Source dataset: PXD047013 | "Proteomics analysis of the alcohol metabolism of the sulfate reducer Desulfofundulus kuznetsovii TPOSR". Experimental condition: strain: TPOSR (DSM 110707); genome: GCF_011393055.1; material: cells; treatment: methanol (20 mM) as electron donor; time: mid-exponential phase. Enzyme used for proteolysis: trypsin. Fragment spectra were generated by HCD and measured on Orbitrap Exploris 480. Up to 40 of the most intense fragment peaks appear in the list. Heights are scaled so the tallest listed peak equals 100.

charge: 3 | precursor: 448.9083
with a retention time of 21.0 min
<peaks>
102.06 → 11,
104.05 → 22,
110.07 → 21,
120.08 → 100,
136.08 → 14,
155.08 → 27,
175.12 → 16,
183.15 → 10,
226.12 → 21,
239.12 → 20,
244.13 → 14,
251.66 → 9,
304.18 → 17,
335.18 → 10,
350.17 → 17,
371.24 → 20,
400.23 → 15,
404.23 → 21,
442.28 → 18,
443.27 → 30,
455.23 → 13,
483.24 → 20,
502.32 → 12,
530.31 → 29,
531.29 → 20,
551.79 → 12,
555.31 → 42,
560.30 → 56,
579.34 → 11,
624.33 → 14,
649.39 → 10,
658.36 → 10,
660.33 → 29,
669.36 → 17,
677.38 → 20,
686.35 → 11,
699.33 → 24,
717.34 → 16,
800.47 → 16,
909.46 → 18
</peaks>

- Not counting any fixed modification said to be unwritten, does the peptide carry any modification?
  No modification to report.

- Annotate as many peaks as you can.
  175.12 (y1), 371.24 (y3), 442.28 (y4), 579.34 (y5), 909.46 (y8), 455.23 (y8^2), 560.30 (y10^2), 624.33 (y12^2), 155.08 (b2), 226.12 (b3), 551.79 (y10-NH3^2), 102.06 (immonium E), 110.07 (immonium H)

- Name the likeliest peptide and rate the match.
  PGAPLSENHAPVR, probability 99%

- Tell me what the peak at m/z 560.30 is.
  The peak at m/z 560.30 belongs to y10^2, i.e. the last 10 residues (PLSENHAPVR), charge 2+.

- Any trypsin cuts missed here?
  No missed cleavages.